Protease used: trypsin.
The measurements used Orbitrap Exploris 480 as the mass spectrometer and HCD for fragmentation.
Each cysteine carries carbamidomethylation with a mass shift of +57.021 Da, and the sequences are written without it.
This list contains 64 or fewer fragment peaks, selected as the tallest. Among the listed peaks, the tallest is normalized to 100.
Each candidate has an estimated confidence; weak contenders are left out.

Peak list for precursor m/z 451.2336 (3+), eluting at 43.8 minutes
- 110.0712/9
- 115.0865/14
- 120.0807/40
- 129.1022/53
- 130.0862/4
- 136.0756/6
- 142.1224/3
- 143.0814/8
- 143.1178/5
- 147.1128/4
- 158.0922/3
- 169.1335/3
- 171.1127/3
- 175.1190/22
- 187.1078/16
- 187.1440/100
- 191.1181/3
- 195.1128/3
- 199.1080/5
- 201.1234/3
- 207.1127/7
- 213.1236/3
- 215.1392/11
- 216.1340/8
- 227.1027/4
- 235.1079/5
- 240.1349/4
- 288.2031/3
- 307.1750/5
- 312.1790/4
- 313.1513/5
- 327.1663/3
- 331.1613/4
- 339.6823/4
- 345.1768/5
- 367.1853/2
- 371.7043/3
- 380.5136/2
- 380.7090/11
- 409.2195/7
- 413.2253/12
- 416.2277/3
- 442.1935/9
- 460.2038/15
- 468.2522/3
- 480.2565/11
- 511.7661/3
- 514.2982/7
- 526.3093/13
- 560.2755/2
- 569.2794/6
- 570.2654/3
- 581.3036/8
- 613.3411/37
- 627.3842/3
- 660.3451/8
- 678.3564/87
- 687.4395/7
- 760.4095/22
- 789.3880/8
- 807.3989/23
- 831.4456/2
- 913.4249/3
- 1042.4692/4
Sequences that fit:
- TLDSKEPTASFR	near certain
Molecular formula: C58H94N16O21 | Monoisotopic mass: 1350.6779 Da | Error: +0.8 ppm | Explained intensity: 58% | Backbone bonds with an ion: 9 of 11 | Neutral mass: 1350.679 Da
Fragment matches:
- y1, 175.1190
- y3, 409.2195
- y4, 480.2565
- y5, 581.3036
- y6, 678.3564
- y6++, 339.6823
- y7, 807.3989
- y8++, 468.2522
- y9++, 511.7661
- y10++, 569.2794
- b2, 215.1392
- y1-NH3, 158.0922
- y6-H2O, 660.3451
- y7-H2O, 789.3880
- y10-H2O++, 560.2755
- a2, 187.1440
- internal PT-CO, 171.1127
- internal PT, 199.1080
- internal SF-CO, 207.1127
- internal SK, 216.1340
- internal EP, 227.1027
- internal SF, 235.1079
- internal DSK-H2O, 313.1513
- internal SKE-H2O, 327.1663
- internal DSK, 331.1613
- internal SKE, 345.1768
- internal DSKE, 460.2038
- imm F, 120.0807